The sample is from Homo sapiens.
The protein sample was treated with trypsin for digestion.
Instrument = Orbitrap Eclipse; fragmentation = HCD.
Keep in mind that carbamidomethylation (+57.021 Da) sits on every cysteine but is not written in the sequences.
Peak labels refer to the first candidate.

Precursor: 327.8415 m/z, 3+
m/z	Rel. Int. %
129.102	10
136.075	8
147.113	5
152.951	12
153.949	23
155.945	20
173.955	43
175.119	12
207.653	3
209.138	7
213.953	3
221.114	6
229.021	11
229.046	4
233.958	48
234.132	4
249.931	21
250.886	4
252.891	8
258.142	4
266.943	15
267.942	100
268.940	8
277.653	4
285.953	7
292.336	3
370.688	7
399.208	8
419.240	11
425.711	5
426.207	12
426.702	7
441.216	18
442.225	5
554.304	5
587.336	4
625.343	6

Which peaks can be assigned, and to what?
441.22 y3; 175.12 y1; 426.21 y7-NH3++; 370.69 y6++; 221.11 y3++; 625.34 y5; 554.30 y4; 425.71 y7-H2O++; 277.65 y4++

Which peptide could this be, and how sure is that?
#1 LQDAIHER [secure, 99%]